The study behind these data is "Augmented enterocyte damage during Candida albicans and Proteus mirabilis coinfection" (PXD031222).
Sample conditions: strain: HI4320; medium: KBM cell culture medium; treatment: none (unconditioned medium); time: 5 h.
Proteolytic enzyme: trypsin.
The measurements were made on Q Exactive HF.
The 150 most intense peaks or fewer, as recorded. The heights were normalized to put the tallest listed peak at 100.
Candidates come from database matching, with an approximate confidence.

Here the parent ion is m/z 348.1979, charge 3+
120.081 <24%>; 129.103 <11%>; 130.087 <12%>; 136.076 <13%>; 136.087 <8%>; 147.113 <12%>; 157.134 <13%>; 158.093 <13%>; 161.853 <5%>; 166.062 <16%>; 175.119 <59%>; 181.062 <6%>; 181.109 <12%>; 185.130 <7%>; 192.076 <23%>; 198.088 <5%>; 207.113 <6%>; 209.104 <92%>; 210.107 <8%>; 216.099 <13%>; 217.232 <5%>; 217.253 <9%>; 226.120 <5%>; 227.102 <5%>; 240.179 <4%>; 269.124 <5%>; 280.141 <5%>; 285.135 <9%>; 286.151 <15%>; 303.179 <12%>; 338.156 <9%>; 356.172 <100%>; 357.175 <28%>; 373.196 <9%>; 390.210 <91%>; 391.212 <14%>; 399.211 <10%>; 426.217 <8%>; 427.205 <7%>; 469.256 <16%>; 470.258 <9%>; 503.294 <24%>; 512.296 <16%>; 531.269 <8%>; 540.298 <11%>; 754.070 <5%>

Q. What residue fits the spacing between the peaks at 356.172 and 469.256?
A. For a gap of 113.084, the match is leucine or isoleucine (L/I), with residue mass 113.084.

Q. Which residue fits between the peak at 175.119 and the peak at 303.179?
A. The peaks are 128.060 apart, matching glutamine (Q) with residue mass 128.059.

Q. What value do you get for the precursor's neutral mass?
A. A neutral mass of 1041.572 Da follows from (m/z − 1.00728) × 3.

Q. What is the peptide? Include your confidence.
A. AHFIALSQR
Posterior probability: 99%
Not ruled out: none in contention

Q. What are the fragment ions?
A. 120.081 = imm. F | 157.134 = int. IA-CO | 158.093 = y1-NH3 | 175.119 = y1 | 181.109 = a2 | 185.130 = int. IA | 198.088 = int. SQ-H2O | 209.104 = b2 | 210.107 = b2+i | 216.099 = int. SQ | 285.135 = int. HF | 286.151 = y2-NH3 | 303.179 = y2 | 356.172 = b3 | 357.175 = b3+i | 390.210 = y3 | 391.212 = y3+i | 469.256 = b4 | 470.258 = b4+i | 503.294 = y4 | 512.296 = a5 | 540.298 = b5

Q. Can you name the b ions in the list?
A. b2, b3, b4 and b5.

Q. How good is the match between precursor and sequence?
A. We calculate m/z 348.1979, so the error is -0.1 ppm.